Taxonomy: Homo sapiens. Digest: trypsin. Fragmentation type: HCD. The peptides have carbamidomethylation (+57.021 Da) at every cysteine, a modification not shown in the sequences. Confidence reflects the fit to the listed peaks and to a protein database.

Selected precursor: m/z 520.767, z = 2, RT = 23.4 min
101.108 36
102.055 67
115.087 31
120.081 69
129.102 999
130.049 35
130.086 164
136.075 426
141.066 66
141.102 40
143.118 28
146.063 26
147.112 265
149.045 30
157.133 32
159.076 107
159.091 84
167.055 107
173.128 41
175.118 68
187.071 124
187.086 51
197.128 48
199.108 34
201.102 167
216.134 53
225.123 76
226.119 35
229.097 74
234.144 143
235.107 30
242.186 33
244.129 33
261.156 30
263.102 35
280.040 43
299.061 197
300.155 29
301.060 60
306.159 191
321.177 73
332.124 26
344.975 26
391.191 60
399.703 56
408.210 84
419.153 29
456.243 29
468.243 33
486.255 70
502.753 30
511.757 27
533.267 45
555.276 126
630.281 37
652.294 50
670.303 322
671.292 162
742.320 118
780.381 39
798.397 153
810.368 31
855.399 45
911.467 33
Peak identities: 147.11 y(1) +K | 234.14 y(2) +S | 321.18 y(3) +S | 408.21 y(4) +S | 555.28 y(5) +F | 670.30 y(6) +D | 798.40 y(7) +K | 399.70 y(7) 2+ | 456.24 y(8) 2+ +L | 130.05 b(1) +[+42.0106]-S | 486.26 b(4) +LKD | 129.10 y(1)-H2O | 130.09 y(1)-NH3 | 216.13 y(2)-H2O | 652.29 y(6)-H2O | 780.38 y(7)-H2O | 391.19 y(7)-NH3 2+ | 225.12 b(2)-H2O | 468.24 b(4)-H2O | 102.06 a(1) | 511.76 precursor-H2O 2+ | 101.11 imm. K | 120.08 imm. F
Sequence: [+42.0106]-SLKDFSSSK
Chance of being right: 99%
Competing matches: none
Elemental formula: C45H73N11O17 | Calculated mass: 1039.5186 Da | Explained intensity: 51% | Bond coverage: 8 of 8 | Protein's organism: Homo sapiens | Precursor neutral mass: 1039.519 Da